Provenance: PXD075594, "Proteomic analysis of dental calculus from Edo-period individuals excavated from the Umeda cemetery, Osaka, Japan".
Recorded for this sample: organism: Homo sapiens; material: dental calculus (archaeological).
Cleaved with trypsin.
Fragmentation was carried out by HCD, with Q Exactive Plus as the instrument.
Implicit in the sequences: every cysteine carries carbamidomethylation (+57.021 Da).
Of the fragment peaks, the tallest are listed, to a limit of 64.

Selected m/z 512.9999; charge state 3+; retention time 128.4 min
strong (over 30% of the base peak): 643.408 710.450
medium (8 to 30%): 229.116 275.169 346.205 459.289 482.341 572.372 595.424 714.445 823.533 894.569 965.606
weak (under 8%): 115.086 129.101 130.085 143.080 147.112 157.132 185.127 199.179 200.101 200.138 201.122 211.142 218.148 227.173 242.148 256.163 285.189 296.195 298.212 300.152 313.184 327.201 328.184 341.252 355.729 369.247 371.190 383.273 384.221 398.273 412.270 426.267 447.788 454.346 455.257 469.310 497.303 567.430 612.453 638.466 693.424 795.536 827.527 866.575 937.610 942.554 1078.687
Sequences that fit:
* RLLVLDLAALIAGAK | 0.99
Modifications: none
Calculated monoisotopic mass: 1535.9763 Da
Intensity explained: 95%
Bond coverage: 12 of 14
Identified fragments: y1 147.112, y2 218.148, y3 275.169, y4 346.205, y5 459.289, y6 572.372, y7 643.408, y8 714.445, y9 827.527, y10 942.554, b3 383.273, b4 482.341, b5 595.424, b5^2 298.212, b6 710.450, b6^2 355.729, b7 823.533, b7^2 412.270, b8 894.569, b8^2 447.788, b9 965.606, b10 1078.687, y1-H2O 129.101, y1-NH3 130.085, y2-H2O 200.138, y2-NH3 201.122, b6-NH3 693.424, a4 454.346, a5 567.430, a7 795.536, a8 866.575, a9 937.610, internal-AA-CO 115.086, internal-AA 143.080, internal-LA-CO 157.132, internal-LA 185.127, internal-LL-CO 199.179, internal-AGA 200.101, internal-LL 227.173, internal-LD 229.116, internal-IAG 242.148, internal-LAA 256.163, internal-DLA 300.152, internal-IAGA 313.184, internal-VLD 328.184, internal-LAAL 369.247, internal-DLAA 371.190